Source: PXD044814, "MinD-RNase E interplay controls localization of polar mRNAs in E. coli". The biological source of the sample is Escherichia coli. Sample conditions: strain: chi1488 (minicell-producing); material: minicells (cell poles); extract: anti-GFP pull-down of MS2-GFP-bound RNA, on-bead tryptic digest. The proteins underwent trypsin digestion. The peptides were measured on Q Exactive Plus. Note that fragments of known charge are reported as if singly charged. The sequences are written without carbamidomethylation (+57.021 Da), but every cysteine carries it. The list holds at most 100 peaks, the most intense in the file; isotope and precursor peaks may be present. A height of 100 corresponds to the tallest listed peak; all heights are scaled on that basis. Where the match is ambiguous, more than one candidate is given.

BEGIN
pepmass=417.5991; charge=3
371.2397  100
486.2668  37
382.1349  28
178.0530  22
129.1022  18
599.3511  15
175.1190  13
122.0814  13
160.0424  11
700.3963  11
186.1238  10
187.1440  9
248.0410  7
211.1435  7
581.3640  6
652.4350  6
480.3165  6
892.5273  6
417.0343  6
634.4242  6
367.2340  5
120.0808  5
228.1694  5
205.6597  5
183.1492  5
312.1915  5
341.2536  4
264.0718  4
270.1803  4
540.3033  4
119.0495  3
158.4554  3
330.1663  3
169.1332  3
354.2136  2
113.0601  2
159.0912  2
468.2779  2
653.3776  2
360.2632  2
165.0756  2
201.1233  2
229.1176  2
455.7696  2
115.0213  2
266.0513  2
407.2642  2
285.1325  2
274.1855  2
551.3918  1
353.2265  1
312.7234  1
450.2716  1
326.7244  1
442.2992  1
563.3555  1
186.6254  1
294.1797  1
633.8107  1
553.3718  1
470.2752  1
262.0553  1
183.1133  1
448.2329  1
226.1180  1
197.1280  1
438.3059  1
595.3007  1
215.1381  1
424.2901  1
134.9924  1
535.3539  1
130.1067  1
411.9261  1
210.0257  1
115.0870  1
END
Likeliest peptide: VKLPLTLDPVR
Confidence: 0.99
Calculated monoisotopic mass: 1249.7758 Da | Cleavages seen: 9 of 10 | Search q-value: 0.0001 | Protein: Large ribosomal RNA subunit accumulation protein YceD (yceD, P0AB30) | Residues: 4-14 | Observed mass: 1249.775 Da
Peak annotations: {"175.1190": "y1 +R", "274.1855": "y2 +V", "371.2397": "y3 +P", "186.1238": "y3++", "486.2668": "y4 +D", "599.3511": "y5 +L", "700.3963": "y6 +T", "455.7696": "y8++ +PL", "228.1694": "b2 +VK", "341.2536": "b3 +L", "438.3059": "b4 +P", "551.3918": "b5 +L", "652.4350": "b6 +T", "326.7244": "b6++", "353.2265": "y3-H2O", "354.2136": "y3-NH3", "892.5273": "y8-H2O", "211.1435": "b2-NH3", "634.4242": "b6-H2O", "411.9261": "prec-NH3+++", "169.1332": "int. PV-CO", "187.1440": "int. LT-CO", "197.1280": "int. PV", "201.1233": "int. LD-CO", "215.1381": "int. LT", "229.1176": "int. LD", "294.1797": "int. PLT-H2O", "312.1915": "int. PLT", "330.1663": "int. TLD", "540.3033": "int. PLTLD", "186.6254": "y3++ 13C"}